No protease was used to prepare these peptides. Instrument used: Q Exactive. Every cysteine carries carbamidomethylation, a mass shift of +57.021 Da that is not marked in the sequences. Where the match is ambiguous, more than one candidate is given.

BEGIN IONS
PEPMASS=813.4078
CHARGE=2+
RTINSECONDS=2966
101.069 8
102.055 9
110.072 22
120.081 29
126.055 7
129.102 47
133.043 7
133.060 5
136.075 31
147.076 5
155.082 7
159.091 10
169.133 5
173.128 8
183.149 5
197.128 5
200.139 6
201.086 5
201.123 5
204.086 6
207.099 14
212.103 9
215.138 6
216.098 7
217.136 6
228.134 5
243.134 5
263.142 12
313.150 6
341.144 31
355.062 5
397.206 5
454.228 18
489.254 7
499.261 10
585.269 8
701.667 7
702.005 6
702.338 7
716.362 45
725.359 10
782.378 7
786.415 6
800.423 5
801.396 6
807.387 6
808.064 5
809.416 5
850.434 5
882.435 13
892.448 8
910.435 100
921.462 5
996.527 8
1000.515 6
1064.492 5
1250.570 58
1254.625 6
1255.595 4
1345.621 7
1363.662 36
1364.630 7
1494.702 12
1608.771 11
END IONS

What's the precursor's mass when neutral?
Evaluating 2 × (m/z − 1.00728) gives 1624.801 Da.

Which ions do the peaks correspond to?
263.14: y2 +ML; 716.36: y7; 228.13: b2 +LN; 499.26: b4 +RD; 725.36: b6 +PE; 782.38: b7 +G; 910.44: b8 +Q; 1250.57: b12; 1363.66: b13 +L; 1494.70: b14 +M; 200.14: a2; 882.44: a8; 212.10: int(PGG); 341.14: int(PGGE); 454.23: int(PGGEL); 585.27: int(PGGELM); 102.06: imm E

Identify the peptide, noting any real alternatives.
LNRDPEGQPGGELML [0.90]

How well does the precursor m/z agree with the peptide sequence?
By calculation the m/z is 813.4012, which means an error of +8.1 ppm.

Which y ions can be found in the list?
y2 and y7.

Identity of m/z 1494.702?
For m/z 1494.702, the assignment is b14: the first 14 residues (LNRDPEGQPGGELM), charge 1+.

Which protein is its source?
Cathepsin D (Ctsd, P18242), residues 231 to 245 (not unique: other genes encoding it, 1).